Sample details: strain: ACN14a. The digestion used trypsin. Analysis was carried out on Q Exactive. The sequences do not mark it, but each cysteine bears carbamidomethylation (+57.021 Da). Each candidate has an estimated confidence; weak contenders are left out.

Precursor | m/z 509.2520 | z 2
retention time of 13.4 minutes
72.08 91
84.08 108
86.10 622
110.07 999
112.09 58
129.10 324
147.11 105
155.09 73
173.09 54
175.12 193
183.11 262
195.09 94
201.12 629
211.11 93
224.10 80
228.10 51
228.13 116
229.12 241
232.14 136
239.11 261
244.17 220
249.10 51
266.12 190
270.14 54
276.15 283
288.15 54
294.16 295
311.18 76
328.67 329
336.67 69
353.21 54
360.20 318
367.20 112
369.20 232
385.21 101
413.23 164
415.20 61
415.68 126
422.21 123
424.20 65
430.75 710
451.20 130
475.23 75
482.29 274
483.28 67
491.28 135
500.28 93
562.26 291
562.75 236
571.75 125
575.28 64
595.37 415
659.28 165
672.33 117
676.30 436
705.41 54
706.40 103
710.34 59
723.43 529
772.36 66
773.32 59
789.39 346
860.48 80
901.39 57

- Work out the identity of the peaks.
  72.08: imm V
86.10: imm L/I
112.09: imm R-NH3
175.12: y1
201.12: a2
211.11: b2-H2O
229.12: b2
360.20: y3
475.23: y4
562.26: y5
659.28: y6-NH3
676.30: y6
772.36: y7-NH3
789.39: y7

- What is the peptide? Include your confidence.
  EVLNSDGQR
Confidence: 0.99
Another precursor seems to contribute: GVHQLLHGR, 2+, precursor 508.79. Ions: y2 232.14, b3 294.16, y3 369.20, b4 422.21, y4 482.29, y5 595.37, y6 723.43, y7 860.48